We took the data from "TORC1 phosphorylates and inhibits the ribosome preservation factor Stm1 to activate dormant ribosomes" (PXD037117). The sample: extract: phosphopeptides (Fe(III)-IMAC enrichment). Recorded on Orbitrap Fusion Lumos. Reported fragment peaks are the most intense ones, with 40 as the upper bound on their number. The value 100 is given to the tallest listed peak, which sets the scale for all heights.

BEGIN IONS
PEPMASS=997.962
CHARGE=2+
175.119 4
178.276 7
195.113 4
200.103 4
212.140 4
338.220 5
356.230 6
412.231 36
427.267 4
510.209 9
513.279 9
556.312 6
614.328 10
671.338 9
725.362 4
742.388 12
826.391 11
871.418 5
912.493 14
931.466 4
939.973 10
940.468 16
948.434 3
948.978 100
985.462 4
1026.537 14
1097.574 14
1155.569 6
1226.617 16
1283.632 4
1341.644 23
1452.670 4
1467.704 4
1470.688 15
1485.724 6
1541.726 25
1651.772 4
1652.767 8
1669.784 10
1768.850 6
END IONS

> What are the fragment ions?
175.12,y1
200.10,int(QA)
338.22,b3-H2O
356.23,b3
412.23,y4-H3PO4
427.27,b4
510.21,y4
513.28,y5-H3PO4
556.31,b5
614.33,y6-H3PO4
671.34,b6
742.39,y7-H3PO4
871.42,b8
912.49,y9-H3PO4
948.98,p-H3PO4(2+)
985.46,b9
1026.54,y10-H3PO4
1097.57,y11-H3PO4
1155.57,b11
1226.62,y12-H3PO4
1283.63,b12
1341.64,y13-H3PO4
1467.70,b14-H2O
1470.69,y14-H3PO4
1485.72,b14
1541.73,y15-H3PO4
1669.78,y16-H3PO4
1768.85,y17-H3PO4

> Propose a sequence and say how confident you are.
KVQAEDEANGLQTTPAS[+79.9663]R
Est. probability: 0.99

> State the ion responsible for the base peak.
At m/z 948.978: p-H3PO4(2+), corresponding to the whole peptide after loss of phosphoric acid.

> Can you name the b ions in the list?
b3, b4, b5, b6, b8, b9, b11, b12 and b14.

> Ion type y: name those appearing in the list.
y1 and y4.